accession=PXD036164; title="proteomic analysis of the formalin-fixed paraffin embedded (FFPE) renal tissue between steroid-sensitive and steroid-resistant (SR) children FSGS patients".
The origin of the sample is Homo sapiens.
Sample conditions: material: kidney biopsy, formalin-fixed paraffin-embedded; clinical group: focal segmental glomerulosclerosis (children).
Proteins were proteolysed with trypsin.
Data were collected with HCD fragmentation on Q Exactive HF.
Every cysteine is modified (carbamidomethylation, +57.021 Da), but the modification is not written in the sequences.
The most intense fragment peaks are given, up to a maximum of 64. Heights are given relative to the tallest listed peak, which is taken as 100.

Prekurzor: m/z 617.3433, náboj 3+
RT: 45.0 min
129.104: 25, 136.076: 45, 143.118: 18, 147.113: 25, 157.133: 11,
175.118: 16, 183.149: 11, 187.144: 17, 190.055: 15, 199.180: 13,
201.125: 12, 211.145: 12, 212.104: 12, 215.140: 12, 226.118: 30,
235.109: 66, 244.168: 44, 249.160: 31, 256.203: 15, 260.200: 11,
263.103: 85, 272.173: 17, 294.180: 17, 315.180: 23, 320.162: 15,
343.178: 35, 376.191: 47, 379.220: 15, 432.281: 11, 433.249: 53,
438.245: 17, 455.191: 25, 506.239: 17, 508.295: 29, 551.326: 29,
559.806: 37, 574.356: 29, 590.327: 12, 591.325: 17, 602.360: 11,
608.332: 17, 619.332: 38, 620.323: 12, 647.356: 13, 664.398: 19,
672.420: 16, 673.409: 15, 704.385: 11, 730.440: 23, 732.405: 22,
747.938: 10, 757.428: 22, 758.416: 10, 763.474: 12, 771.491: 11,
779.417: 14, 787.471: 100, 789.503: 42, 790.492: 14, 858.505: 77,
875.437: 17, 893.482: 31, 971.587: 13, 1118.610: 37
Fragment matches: 147.113 = y1+ +K, 244.168 = y2+ +P, 438.245 = y4+ +GH, 551.326 = y5+ +L, 893.482 = y8+ +NDL, 1118.610 = y10+ +PQ, 559.806 = y10++, 433.249 = b3+ +[Formyl]-LYK, 619.332 = b4+ +W, 732.405 = b5+ +I, 129.104 = y1-H2O+, 455.191 = internal PQND, 136.076 = Imm-Y
Match: [Formyl]-LYKWIPQNDLLGHPK
Reliability: 50%
Runners-up: LYK[Formyl]WIPQNDLLGHPK [35%]; LYK[Formyl]WLPQNDLLGHPK [5%]